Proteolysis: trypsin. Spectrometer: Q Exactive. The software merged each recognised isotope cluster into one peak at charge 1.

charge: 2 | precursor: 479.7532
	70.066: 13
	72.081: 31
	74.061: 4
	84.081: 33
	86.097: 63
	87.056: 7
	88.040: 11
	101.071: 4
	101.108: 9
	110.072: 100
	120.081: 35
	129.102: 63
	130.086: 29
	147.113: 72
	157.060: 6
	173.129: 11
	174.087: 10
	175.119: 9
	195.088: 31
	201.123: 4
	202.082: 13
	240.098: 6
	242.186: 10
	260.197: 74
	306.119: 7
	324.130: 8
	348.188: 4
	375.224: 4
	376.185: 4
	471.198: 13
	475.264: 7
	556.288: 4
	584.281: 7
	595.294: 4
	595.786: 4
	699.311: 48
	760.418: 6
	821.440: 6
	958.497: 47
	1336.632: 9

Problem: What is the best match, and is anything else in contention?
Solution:
1. HGEFIDLK: 99%

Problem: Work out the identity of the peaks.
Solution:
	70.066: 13 [unassigned]
	72.081: 31 [unassigned]
	74.061: 4 [unassigned]
	84.081: 33 [immonium K-NH3]
	86.097: 63 [immonium L/I]
	87.056: 7 [unassigned]
	88.040: 11 [immonium D]
	101.071: 4 [unassigned]
	101.108: 9 [immonium K]
	110.072: 100 [immonium H]
	120.081: 35 [immonium F]
	129.102: 63 [y1-H2O]
	130.086: 29 [y1-NH3]
	147.113: 72 [y1]
	157.060: 6 [unassigned]
	173.129: 11 [unassigned]
	174.087: 10 [unassigned]
	175.119: 9 [unassigned]
	195.088: 31 [b2]
	201.123: 4 [unassigned]
	202.082: 13 [unassigned]
	240.098: 6 [unassigned]
	242.186: 10 [y2-H2O]
	260.197: 74 [y2]
	306.119: 7 [b3-H2O]
	324.130: 8 [b3]
	348.188: 4 [unassigned]
	375.224: 4 [y3]
	376.185: 4 [int. FID]
	471.198: 13 [b4]
	475.264: 7 [unassigned]
	556.288: 4 [a5]
	584.281: 7 [b5]
	595.294: 4 [unassigned]
	595.786: 4 [unassigned]
	699.311: 48 [b6]
	760.418: 6 [unassigned]
	821.440: 6 [y7]
	958.497: 47 [parent]
	1336.632: 9 [unassigned]

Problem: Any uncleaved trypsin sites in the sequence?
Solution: The peptide contains none.

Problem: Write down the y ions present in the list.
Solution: y1, y2, y3 and y7.

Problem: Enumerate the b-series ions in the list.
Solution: b2, b3, b4, b5 and b6.